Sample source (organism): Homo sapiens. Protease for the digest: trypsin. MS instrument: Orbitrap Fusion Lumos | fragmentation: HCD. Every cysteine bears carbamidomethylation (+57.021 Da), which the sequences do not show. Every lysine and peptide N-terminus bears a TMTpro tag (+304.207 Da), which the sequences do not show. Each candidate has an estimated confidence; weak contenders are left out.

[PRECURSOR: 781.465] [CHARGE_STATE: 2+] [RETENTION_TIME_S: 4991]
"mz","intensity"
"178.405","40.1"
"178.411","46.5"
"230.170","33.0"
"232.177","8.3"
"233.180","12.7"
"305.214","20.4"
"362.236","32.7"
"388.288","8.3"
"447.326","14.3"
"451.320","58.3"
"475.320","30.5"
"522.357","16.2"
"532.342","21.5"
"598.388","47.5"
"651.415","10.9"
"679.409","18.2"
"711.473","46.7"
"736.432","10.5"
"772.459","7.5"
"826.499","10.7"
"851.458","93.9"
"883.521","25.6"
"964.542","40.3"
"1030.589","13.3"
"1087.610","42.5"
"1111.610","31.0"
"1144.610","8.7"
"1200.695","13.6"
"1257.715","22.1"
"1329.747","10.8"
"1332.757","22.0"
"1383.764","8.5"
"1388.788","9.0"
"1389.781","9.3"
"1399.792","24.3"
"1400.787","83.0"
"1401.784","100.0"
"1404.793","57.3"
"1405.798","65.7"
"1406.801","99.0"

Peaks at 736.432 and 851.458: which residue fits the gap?
The gap comes to 115.026. The residue that fits is aspartate (D), residue mass 115.027.

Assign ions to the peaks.
451.320 [y1], 598.388 [y2], 711.473 [y3], 826.499 [y4], 883.521 [y5], 1030.589 [y6], 1087.610 [y7], 1200.695 [y8], 362.236 [b1], 475.320 [b2], 532.342 [b3], 679.409 [b4], 736.432 [b5], 851.458 [b6], 964.542 [b7], 1111.610 [b8], 447.326 [a2], 651.415 [a4], 772.459 [parent-H2O^2], 305.214 [whole tag]

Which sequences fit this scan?
GIGFGDIFK
Conf.: 99%
Lower-ranked matches: none